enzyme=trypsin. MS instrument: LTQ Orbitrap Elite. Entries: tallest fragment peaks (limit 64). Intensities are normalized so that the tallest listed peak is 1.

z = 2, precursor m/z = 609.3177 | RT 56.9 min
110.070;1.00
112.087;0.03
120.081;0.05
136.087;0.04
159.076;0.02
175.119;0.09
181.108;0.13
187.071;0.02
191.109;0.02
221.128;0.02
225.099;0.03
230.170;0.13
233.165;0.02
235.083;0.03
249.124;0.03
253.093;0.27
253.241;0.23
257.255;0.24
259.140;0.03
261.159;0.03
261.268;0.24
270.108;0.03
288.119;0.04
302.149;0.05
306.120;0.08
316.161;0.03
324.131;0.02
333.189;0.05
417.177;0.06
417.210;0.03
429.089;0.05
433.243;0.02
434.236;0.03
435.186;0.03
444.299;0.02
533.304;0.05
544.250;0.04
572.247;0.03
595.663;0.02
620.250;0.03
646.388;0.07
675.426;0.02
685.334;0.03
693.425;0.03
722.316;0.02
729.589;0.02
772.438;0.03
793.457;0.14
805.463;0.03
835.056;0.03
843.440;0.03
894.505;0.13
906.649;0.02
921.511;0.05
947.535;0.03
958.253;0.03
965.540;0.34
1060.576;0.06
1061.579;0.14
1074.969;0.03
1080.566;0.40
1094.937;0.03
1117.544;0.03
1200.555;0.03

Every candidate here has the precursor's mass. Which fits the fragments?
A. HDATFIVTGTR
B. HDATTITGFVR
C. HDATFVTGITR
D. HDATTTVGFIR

A, sequence HDATFIVTGTR. Matched b and y fragment ions: 13 for A, 7 for B, 9 for C and 7 for D.

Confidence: 99%
Fragment assignments: Imm-H (110.070); Imm-R-NH3 (112.087); Imm-F (120.081); internal-TG (159.076); y1 (175.119); internal-DA (187.071); internal-TF-CO (221.128); a2 (225.099); internal-FI-CO (233.165); b2-H2O (235.083); internal-TF (249.124); b2 (253.093); y2-NH3 (259.140); internal-FI (261.159); internal-DAT-H2O (270.108); internal-DAT (288.119); b3-H2O (306.120); y3-NH3 (316.161); b3 (324.131); y3 (333.189); y4-NH3 (417.210); internal-ATFI (433.243); y4 (434.236); internal-DATF (435.186); y5 (533.304); a5 (544.250); b5 (572.247); y6 (646.388); b6 (685.334); y7 (793.457); y8 (894.505); y9-H2O (947.535); y9 (965.540); y10 (1080.566)